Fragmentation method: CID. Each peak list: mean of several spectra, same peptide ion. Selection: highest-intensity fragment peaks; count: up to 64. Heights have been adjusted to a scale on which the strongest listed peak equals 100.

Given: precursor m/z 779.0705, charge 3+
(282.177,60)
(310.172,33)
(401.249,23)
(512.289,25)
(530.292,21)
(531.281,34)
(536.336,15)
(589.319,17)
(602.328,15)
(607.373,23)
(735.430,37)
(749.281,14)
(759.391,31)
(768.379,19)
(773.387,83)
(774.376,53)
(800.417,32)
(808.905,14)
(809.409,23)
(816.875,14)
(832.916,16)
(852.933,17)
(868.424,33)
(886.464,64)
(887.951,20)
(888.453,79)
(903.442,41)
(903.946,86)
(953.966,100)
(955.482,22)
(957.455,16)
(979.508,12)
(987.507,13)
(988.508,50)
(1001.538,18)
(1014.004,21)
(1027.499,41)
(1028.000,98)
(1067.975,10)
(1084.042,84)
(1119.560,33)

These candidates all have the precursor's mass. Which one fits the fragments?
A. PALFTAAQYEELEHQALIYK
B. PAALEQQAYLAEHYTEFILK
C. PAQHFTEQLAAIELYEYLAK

A = PALFTAAQYEELEHQALIYK.

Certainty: 0.99
Fragment assignments: y2 at 310.17 | y4 at 536.34 | y5 at 607.37 | y6 at 735.43 | y12 2+ at 768.38 | y15 2+ at 903.44 | y16 2+ at 953.97 | y17 2+ at 1027.50 | y18 2+ at 1084.04 | y19 2+ at 1119.56 | b3 at 282.18 | b5 at 530.29 | b8 at 800.42 | p-NH3 3+ at 773.39 | y15 2+ 13C at 903.95 | y17 2+ 13C at 1028.00